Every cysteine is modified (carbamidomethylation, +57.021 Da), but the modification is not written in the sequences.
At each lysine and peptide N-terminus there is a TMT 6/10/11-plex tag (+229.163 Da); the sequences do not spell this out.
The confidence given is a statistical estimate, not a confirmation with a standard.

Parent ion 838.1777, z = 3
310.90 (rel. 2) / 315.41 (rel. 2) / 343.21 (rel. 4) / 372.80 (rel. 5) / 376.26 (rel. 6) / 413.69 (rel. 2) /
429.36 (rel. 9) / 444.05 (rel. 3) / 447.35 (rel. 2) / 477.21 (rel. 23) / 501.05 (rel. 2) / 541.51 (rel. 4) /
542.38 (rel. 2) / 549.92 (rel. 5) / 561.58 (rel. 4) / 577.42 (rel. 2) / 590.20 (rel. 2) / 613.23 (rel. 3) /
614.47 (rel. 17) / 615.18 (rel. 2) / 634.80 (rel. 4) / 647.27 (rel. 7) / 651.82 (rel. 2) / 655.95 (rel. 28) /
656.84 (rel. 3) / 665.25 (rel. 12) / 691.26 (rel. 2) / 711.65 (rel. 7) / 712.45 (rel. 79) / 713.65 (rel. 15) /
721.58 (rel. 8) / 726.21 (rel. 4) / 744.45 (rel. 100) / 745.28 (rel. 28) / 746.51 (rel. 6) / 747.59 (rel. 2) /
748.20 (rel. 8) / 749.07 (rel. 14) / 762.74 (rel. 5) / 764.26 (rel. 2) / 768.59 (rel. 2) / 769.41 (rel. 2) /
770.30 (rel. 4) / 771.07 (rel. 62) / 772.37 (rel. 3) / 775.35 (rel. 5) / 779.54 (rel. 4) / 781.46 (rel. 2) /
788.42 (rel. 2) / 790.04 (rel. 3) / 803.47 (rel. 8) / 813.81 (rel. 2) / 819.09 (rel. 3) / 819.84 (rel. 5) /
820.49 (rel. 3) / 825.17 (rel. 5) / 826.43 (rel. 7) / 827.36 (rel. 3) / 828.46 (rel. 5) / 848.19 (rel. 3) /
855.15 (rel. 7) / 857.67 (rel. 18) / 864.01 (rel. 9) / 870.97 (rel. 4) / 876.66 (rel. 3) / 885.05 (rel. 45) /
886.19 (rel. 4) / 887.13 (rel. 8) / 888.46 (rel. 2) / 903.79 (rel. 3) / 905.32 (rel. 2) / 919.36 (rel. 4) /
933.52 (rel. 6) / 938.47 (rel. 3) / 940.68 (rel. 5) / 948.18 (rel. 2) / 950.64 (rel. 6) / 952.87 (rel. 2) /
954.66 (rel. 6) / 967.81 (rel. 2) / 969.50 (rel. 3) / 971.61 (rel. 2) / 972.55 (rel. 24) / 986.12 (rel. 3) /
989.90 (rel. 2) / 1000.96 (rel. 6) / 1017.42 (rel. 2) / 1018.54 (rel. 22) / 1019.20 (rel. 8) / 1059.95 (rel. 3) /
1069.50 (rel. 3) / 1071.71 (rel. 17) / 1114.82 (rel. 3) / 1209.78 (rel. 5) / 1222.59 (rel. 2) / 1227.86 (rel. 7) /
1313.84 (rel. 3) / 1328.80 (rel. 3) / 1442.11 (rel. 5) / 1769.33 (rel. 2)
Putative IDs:
  IFSPNVLNLTLVDLPGITK - 99%
Monoisotopic mass: 2511.5082 Da | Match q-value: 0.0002 | Source protein: Dynamin-related protein (PAPYR_10702, A0ABQ8U805)
Ion assignments: 343.21 is b1+ | 376.26 is y1+ | 429.36 is y6++ | 477.21 is y2+ | 577.42 is b3+ | 614.47 is b9++ | 647.27 is y4+ | 655.95 is b10-H2O++ | 665.25 is b10++ | 712.45 is b11-H2O++ | 744.45 is y5+ | 745.28 is y5+ isotope | 771.07 is b12++ | 788.42 is b5+ | 828.46 is b13++ | 857.67 is y6+ | 885.05 is b14++ | 933.52 is b15++ | 972.55 is y7+ | 1018.54 is b17++ | 1071.71 is y8+ | 1227.86 is b9+ | 1328.80 is b10+

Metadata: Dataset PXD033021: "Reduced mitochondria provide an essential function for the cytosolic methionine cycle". The sample is from Paratrimastix pyriformis. Recorded for this sample: material: cells; tmt channels: differential centrifugation subcellular fractions (LOPIT). Protease used: trypsin. These are CID spectra acquired on Orbitrap Fusion. Low-resolution MS/MS; allow 0.5 m/z on fragment masses.